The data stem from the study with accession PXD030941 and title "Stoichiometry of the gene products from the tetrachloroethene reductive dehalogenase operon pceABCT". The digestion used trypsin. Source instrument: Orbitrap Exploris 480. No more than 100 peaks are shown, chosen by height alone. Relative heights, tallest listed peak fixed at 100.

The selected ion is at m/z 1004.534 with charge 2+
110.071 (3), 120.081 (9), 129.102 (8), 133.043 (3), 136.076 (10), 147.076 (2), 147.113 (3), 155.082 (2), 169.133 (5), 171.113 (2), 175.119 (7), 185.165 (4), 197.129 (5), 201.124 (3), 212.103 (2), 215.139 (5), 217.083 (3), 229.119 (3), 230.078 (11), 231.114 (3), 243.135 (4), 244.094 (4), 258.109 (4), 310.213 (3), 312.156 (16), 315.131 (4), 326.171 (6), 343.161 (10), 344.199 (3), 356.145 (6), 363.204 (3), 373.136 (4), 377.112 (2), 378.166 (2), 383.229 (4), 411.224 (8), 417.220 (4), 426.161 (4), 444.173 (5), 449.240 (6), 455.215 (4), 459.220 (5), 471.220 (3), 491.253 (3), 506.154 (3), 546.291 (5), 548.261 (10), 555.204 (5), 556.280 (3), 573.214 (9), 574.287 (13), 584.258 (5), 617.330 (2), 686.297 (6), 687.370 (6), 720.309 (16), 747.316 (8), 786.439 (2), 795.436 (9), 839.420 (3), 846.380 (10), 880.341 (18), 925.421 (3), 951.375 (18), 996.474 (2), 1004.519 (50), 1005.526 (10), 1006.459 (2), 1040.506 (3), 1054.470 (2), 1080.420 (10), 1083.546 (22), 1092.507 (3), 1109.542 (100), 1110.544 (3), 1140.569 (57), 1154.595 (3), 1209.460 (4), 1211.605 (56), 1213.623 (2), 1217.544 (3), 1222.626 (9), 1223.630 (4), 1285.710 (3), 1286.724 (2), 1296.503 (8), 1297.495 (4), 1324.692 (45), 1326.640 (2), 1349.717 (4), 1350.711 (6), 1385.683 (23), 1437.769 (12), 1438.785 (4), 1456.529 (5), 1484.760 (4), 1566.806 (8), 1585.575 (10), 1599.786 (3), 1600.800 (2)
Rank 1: IVPVDVYIPGC(cam)PPRPESL - 90%
Molecular formula: C92H146N22O26S
Calculated monoisotopic mass: 2007.0499 Da
Matched intensity: 27%
Bond coverage: 7 of 17
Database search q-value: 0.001
Observed mass: 2007.053 Da
Specificity: one end was not made by the enzyme
Labelled peaks: 133.043 is immonium C(cam), 136.076 is immonium Y, 185.165 is a2, 201.124 is y2-H2O, 310.213 is b3, 312.156 is int PVD, 378.166 is int DVY, 411.224 is int VPVD, 491.253 is int DVYI, 574.287 is int PVDVY, 687.370 is int PVDVYI, 786.439 is b7, 795.436 is y7, 1092.507 is y10-NH3, 1109.542 is y10, 1110.544 is y10 isotope, 1213.623 is b11, 1222.626 is y11, 1223.630 is y11 isotope, 1385.683 is y12, 1484.760 is y13, 1599.786 is y14, 1600.800 is y14 isotope